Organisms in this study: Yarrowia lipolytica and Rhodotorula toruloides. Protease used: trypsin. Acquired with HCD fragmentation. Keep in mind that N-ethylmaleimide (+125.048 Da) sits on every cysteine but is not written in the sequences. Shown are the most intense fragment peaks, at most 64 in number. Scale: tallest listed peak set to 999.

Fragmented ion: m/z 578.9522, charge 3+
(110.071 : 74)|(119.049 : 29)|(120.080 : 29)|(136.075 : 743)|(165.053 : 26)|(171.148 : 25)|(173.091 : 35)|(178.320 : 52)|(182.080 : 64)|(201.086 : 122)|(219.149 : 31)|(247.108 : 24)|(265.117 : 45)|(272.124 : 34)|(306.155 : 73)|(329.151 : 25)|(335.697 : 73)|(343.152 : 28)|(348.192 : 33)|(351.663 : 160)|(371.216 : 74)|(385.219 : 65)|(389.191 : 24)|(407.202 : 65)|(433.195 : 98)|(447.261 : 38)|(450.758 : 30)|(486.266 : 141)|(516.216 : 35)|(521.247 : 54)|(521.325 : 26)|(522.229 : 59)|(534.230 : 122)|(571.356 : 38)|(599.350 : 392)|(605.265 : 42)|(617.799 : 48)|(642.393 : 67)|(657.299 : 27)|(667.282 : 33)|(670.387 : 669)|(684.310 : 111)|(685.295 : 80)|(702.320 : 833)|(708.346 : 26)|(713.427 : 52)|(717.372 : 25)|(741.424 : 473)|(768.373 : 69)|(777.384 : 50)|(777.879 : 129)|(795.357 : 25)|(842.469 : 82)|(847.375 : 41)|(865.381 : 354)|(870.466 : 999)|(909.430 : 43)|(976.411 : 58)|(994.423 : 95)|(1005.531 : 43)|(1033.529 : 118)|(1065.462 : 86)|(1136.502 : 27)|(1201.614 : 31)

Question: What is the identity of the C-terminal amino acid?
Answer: Y, that is, tyrosine.

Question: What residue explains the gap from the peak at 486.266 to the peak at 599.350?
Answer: The difference is 113.084, which corresponds to leucine or isoleucine (L/I), residue mass 113.084.

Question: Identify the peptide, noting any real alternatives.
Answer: RIDTLAAEYPAHTNY - confident, 99%

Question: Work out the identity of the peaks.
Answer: 182.080 y1, 534.230 y4, 605.265 y5, 702.320 y6, 351.663 y6^2+, 865.381 y7, 433.195 y7^2+, 994.423 y8, 1065.462 y9, 1136.502 y10, 385.219 b3, 486.266 b4, 599.350 b5, 670.387 b6, 335.697 b6^2+, 741.424 b7, 371.216 b7^2+, 870.466 b8, 1033.529 b9, 1201.614 b11, 777.384 b14^2+, 516.216 y4-H2O, 684.310 y6-H2O, 685.295 y6-NH3, 343.152 y6-NH3^2+, 847.375 y7-H2O, 976.411 y8-H2O, 571.356 a5, 642.393 a6, 713.427 a7, 842.469 a8, 1005.531 a9, 173.091 AE-CO internal, 201.086 AE internal, 272.124 AAE internal, 306.155 PAH internal, 407.202 PAHT internal, 521.247 PAHTN internal, 110.071 imm(H), 136.075 imm(Y)